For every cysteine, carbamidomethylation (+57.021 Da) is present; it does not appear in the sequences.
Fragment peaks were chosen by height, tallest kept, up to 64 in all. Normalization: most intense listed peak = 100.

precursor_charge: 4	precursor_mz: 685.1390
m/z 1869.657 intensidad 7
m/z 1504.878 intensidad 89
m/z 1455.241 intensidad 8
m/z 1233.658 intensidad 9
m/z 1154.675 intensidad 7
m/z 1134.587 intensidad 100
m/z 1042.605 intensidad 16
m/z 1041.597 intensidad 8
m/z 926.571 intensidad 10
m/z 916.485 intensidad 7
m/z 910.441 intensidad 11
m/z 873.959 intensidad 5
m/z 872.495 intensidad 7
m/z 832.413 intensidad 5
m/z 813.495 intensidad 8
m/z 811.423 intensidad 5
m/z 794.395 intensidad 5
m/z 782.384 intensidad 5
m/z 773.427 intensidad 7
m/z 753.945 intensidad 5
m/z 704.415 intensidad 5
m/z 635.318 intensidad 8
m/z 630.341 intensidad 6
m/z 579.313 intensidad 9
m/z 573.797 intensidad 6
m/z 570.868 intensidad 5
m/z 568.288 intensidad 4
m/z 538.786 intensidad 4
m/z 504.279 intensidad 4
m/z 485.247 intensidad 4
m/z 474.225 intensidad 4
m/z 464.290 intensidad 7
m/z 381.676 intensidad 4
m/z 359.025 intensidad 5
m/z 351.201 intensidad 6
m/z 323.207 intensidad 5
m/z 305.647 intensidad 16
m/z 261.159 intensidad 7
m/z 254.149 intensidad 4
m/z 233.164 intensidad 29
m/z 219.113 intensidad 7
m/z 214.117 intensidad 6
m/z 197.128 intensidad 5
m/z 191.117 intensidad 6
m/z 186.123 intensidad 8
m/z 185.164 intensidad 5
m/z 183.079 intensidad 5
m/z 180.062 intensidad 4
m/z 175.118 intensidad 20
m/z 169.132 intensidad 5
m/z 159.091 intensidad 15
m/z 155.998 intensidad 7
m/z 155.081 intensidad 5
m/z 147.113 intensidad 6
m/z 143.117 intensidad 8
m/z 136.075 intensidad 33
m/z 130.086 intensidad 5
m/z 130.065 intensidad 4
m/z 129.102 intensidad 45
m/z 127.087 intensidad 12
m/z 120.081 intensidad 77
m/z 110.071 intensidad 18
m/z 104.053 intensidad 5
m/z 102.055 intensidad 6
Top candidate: FAAVRVEVFDVPGPVLDLKPVVTNR - very likely
Mods: none
Formula: C127H205N33O34
Monoisotopic mass: 2736.5327 Da
Bond coverage: 11 of 24
Residues whose order the peaks leave open: F1-A2, A3-E7, F9-D10, G13-V15, K19-N24
Fragment assignments:
175.118 y1+ +R
813.495 y7+
926.571 y8+ +L
1041.597 y9+ +D
1154.675 y10+ +L
704.415 y13++ +GPV
1504.878 y14+ +P
219.113 b2+ +FA
773.427 b7+
872.495 b8+ +V
1134.587 b10+ +FD
1233.658 b11+ +V
191.117 a2+
127.087 int PG-CO
155.081 int PG
169.132 int VP-CO
197.128 int VP
254.149 int VPG
351.201 int VPGP
579.313 int PGPVLD
102.055 imm. E
120.081 imm. F

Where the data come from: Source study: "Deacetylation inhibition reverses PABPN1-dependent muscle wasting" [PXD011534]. Source species: Mus musculus. Experimental condition: genotype: PABPN1 knockdown (shRNA); extract: acetyl-lysine peptide enrichment. Digestion of the proteins employed trypsin. MS used: Q Exactive.